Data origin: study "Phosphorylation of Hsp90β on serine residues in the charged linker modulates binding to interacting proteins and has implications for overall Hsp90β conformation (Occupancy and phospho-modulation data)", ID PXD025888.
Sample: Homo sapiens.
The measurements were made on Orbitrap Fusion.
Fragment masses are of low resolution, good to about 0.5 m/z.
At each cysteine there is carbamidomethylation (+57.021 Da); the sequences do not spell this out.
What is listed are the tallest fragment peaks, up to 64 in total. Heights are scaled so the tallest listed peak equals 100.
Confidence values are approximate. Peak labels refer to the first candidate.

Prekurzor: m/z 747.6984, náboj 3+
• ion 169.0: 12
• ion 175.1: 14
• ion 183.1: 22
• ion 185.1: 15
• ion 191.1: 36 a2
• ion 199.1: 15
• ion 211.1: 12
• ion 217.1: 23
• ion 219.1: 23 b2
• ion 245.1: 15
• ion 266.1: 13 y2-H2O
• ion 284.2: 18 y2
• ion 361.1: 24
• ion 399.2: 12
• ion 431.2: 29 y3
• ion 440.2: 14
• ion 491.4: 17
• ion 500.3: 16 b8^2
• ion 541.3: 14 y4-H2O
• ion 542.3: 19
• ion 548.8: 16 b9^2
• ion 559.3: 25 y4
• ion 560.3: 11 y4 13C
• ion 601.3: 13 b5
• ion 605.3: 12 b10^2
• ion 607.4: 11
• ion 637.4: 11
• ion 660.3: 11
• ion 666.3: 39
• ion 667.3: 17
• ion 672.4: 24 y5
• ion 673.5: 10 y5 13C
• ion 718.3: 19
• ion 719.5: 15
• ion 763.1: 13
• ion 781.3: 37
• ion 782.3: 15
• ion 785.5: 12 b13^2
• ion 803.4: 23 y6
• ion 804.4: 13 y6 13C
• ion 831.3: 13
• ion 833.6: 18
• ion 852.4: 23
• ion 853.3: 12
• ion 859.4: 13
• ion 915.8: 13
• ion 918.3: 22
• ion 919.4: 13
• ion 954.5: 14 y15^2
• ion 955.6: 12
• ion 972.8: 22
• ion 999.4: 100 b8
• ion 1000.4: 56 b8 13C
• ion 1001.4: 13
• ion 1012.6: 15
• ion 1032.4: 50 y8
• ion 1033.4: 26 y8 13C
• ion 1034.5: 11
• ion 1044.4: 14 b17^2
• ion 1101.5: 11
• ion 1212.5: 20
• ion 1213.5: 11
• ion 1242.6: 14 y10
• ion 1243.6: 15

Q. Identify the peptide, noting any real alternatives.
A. FADTR(+10.01)PWDPLNDMIQFEK(+8.01)
ID confidence: 99%
Other candidates: none

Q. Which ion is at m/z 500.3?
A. The peak at m/z 500.3 is assigned to b8^2, which represents the first 8 residues (FADTRPWD), charge 2+.

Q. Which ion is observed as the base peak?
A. Ion: b8. m/z: 999.4. Corresponds to the first 8 residues (FADTRPWD), charge 1+.

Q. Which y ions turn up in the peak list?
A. y2, y3, y4, y5, y6, y8, y10 and y15.